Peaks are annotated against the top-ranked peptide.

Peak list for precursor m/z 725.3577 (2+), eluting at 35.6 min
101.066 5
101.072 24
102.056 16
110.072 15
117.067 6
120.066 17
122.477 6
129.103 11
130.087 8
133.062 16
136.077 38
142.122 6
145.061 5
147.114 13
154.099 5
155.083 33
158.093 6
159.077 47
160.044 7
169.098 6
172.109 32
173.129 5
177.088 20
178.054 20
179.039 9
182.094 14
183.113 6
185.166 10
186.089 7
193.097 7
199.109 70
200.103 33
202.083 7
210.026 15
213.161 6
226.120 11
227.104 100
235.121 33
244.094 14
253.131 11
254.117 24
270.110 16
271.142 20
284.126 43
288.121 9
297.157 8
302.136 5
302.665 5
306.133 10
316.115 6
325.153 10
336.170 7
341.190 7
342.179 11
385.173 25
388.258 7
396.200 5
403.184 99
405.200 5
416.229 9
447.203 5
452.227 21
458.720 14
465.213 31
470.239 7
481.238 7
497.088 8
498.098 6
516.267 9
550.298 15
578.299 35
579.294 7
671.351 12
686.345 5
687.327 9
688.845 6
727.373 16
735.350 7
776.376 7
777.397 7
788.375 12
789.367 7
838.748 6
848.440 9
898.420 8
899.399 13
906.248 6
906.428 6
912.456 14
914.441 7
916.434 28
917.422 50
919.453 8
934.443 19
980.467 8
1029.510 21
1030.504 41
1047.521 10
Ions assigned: 101.072 a1 | 102.056 y1-H2O | 110.072 Imm-H | 120.066 y1 | 159.077 y2-H2O | 172.109 a2 | 177.088 y2 | 182.094 b2-H2O | 199.109 int PE-CO | 200.103 b2 | 226.120 int QP | 227.104 int PE | 235.121 int PH | 253.131 b3-H2O | 254.117 b3-NH3 | 271.142 b3 | 284.126 int PEG | 288.121 y3-H2O | 297.157 int AQP | 306.133 y3 | 325.153 b4-NH3 | 336.170 int PHT | 342.179 b4 | 385.173 y4-H2O | 403.184 y4 | 452.227 b5-H2O | 458.720 b9-H2O++ | 465.213 int PHTE | 470.239 b5 | 516.267 y5 | 578.299 int PHTEI | 686.345 b7-H2O | 687.327 b7-NH3 | 788.375 b8-NH3 | 916.434 b9-H2O | 917.422 b9-NH3 | 934.443 b9 | 980.467 y9 | 1029.510 b10-H2O | 1030.504 b10-NH3 | 1047.521 b10
Shortlist:
* QAAAQPHTEIPEGT 0.99
PTMs: none
Formula: C61H96N18O23
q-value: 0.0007
Source protein: Microtubule-associated protein tau (MAPT, P10636)
Residues: 88-101
Measured neutral mass: 1448.701 Da
Cleavage: one end was not made by the enzyme
Order taken from the database: Q1-A2, P6-E9

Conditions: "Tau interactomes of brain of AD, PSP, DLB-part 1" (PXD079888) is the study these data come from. The sample originates from Homo sapiens. Conditions of this sample: material: postmortem brain; clinical group: progressive supranuclear palsy; treatment: pull-down with T18 anti-misfolded tau antibody. The enzyme used for digestion was trypsin. Acquired on Q Exactive with HCD.